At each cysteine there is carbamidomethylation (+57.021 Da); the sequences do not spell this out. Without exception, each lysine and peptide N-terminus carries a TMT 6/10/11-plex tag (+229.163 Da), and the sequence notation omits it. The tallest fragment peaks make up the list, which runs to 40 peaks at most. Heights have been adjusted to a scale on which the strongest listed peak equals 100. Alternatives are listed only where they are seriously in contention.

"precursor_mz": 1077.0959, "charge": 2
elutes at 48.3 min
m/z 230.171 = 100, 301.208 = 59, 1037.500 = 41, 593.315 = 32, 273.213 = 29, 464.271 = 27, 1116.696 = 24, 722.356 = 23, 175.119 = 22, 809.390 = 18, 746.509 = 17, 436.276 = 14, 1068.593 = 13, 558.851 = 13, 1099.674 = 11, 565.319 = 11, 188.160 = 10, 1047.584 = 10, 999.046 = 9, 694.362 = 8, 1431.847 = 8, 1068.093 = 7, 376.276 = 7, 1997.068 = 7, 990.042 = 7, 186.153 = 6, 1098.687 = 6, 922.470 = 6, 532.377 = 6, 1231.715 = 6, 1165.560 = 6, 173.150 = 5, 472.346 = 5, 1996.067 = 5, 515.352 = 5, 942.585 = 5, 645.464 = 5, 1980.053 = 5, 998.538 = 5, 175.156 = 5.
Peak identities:
175.12,y1
230.17,intact tag
273.21,a1
301.21,b1
436.28,a2
464.27,b2
515.35,y2-17
532.38,y2
558.85,y7(2+)
565.32,a3
593.32,b3
645.46,y3
694.36,a4
722.36,b4
746.51,y4
809.39,b5
922.47,b6
990.04,b13(2+)
1037.50,b7
1068.09,p-18(2+)
1068.59,p-17(2+)
1098.69,y7-18
1099.67,y7-17
1116.70,y7
1165.56,b8
1231.72,y8
1431.85,y10
Peptide matches: {"AYEESLDQLETLKR": 0.99}
Modifications: only the fixed ones; Elemental formula: C89[13C]8H159N21[15N]2O31; Matched intensity: 86%; Backbone bonds with an ion: 12 of 13; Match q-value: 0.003; Precursor neutral mass: 2152.177 Da; Termini: one end was not made by the enzyme; Order not fixed by the main ion series: L9-E10

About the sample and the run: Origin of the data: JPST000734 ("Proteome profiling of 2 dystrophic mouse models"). Organism(s): Mus musculus. Recorded for this sample: strain: C57BL/6 background; material: tibialis anterior muscle; health: mixed: healthy and Duchenne muscular dystrophy models; time: 16 weeks of age; multiplexed genotypes: wild type, mdx, mdx52 (3 mice each); fraction: IEF fraction 45. The peptides result from digestion with trypsin. Mass spectrometer: Q Exactive. Fragmentation method: HCD.